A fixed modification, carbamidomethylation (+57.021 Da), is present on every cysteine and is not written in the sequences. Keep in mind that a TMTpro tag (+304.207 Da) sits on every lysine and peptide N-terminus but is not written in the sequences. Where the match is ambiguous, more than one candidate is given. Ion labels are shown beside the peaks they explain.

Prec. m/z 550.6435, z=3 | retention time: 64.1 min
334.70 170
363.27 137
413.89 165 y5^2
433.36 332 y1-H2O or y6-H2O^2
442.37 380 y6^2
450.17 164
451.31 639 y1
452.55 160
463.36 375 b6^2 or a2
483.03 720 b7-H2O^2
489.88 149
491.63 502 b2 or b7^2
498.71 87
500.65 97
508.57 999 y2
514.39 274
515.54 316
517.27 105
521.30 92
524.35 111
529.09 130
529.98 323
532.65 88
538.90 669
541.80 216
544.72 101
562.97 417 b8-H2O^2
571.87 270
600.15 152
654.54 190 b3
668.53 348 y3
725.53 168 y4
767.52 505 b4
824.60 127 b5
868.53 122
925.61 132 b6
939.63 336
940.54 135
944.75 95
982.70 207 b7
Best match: SVYLGTGCGK (confident)
Modifications: only the fixed ones; Formula: C60[13C]14H122N14[15N]4O21S; Calculated monoisotopic mass: 1648.9104 Da; Explained intensity: 58%; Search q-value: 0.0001; Protein's organism: Mus musculus; Stretches of unproven order: S1-Y3

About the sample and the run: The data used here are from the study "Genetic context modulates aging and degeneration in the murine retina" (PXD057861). The sample originates from Mus musculus. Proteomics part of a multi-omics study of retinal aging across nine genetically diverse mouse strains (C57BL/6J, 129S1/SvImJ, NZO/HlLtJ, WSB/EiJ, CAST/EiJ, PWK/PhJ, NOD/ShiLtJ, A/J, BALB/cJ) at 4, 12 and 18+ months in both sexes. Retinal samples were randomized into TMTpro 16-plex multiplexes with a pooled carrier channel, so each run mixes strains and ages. Protease for the digest: trypsin. The measurements used Orbitrap Eclipse as the mass spectrometer and CID for fragmentation. Fragment tolerance: 0.5 m/z.